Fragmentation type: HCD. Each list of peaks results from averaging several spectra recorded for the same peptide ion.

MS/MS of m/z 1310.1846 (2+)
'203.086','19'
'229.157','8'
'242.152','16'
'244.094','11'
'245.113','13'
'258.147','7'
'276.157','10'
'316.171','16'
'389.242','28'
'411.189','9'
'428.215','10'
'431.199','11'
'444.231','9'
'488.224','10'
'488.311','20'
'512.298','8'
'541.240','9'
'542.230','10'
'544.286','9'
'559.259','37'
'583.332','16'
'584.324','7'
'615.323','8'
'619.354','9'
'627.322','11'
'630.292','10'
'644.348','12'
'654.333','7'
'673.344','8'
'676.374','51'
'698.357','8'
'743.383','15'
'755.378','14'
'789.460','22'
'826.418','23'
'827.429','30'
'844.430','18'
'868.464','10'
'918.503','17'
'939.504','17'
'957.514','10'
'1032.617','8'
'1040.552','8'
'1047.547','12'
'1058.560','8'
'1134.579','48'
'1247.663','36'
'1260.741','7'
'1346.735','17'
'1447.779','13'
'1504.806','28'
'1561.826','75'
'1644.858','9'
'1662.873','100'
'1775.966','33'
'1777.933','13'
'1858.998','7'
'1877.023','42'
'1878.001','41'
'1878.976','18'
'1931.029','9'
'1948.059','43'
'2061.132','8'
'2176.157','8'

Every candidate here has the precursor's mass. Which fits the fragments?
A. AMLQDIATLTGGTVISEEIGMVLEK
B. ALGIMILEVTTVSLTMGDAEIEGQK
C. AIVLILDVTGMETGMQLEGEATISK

Option A: AMLQDIATLTGGTVISEEIGMVLEK.

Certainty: confident, 99%
Assigned peaks: [(203.086, "b2"), (242.152, "internal-LQ"), (244.094, "internal-QD"), (258.147, "y2-H2O"), (276.157, "y2"), (316.171, "b3"), (389.242, "y3"), (428.215, "internal-QDIA"), (431.199, "internal-EIGM"), (444.231, "b4"), (488.224, "internal-MLQD"), (488.311, "y4"), (542.230, "b5-NH3"), (559.259, "b5"), (619.354, "y5"), (654.333, "b6-H2O"), (676.374, "y6"), (743.383, "b7"), (789.460, "y7"), (826.418, "b8-H2O"), (844.430, "b8"), (918.503, "y8"), (939.504, "b9-H2O"), (957.514, "b9"), (1040.552, "b10-H2O"), (1047.547, "y9"), (1058.560, "b10"), (1134.579, "y10"), (1247.663, "y11"), (1346.735, "y12"), (1447.779, "y13"), (1504.806, "y14"), (1561.826, "y15"), (1644.858, "y16-H2O"), (1662.873, "y16"), (1775.966, "y17"), (1858.998, "y18-H2O"), (1877.023, "y18"), (1878.001, "y18 isotope"), (1878.976, "y18 2nd isotope"), (1931.029, "y19-NH3"), (1948.059, "y19"), (2061.132, "y20"), (2176.157, "y21")]